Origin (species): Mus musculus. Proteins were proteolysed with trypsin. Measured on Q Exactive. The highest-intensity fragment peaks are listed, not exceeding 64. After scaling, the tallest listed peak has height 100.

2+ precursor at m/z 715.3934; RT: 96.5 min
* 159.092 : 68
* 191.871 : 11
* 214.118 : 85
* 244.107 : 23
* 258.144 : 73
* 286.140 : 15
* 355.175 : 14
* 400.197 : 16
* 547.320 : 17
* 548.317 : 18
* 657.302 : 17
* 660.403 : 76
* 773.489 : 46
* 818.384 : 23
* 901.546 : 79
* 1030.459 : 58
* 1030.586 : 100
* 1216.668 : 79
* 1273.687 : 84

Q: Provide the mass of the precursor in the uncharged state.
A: (m/z − 1.00728) × 2 = 1428.772 Da.

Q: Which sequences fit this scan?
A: [Carbamidomethyl]-VGWEQLLTSIAR - 85%

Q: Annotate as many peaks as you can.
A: 159.09 -> immonium W; 214.12 -> b2; 244.11 -> internal-GW; 400.20 -> b3; 547.32 -> y5; 657.30 -> b5; 660.40 -> y6; 773.49 -> y7; 901.55 -> y8; 1030.59 -> y9; 1216.67 -> y10; 1273.69 -> y11

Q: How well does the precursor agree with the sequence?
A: Taking 715.3935 as the calculated m/z, the error equals -0.2 ppm.

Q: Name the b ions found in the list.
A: b2, b3 and b5.